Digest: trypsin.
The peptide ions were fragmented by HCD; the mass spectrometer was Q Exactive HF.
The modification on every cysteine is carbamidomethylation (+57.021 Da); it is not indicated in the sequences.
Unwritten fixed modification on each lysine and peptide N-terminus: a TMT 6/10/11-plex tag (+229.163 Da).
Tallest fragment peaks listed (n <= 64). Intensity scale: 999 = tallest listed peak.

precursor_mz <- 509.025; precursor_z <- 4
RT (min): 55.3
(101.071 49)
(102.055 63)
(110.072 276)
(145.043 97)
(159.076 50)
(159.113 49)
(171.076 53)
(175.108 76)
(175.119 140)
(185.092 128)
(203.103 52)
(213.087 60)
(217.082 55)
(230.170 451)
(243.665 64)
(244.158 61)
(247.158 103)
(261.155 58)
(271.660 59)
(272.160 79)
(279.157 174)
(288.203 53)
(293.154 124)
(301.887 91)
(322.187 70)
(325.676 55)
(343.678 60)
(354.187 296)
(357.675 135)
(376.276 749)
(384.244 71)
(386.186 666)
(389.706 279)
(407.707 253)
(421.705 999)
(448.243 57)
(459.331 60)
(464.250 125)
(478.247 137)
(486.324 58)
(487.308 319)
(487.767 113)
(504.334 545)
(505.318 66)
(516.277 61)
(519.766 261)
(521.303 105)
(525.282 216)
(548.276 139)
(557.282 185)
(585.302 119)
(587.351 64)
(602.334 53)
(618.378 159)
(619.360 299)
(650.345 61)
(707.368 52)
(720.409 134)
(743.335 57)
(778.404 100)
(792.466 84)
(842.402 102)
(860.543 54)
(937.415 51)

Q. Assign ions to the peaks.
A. 101.071 is Imm-Q; 102.055 is Imm-E; 110.072 is Imm-H; 159.076 is internal TG; 175.108 is internal TT-CO; 185.092 is internal TT-H2O; 203.103 is internal TT; 217.082 is internal TD; 230.170 is intact tag; 244.158 is y2-NH3(2+); 272.160 is internal LTG; 293.154 is b3(2+); 357.675 is b4(2+); 376.276 is y1; 384.244 is b2-CH4SO; 386.186 is b5(2+); 421.705 is b6(2+); 448.243 is b2; 478.247 is b7(2+); 486.324 is y2-H2O; 487.308 is y2-NH3; 504.334 is y2; 519.766 is b8-H2O(2+); 521.303 is b3-CH4SO; 548.276 is b9-H2O(2+); 557.282 is b9(2+); 585.302 is b3; 602.334 is y3-NH3; 619.360 is y3; 650.345 is b4-CH4SO; 707.368 is b5-CH4SO; 720.409 is y4; 778.404 is b6-CH4SO; 842.402 is b6

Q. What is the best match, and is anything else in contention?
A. M[+15.9949]AHEGALTGVTTDQK
Probability correct: 99%

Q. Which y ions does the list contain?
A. y1, y2, y3 and y4.

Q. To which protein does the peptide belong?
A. Titin (Ttn, A2ASS6), residues 1828 to 1842.

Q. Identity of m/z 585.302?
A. mz=585.302; ion=b3; description=the first 3 residues (MAH), charge 1+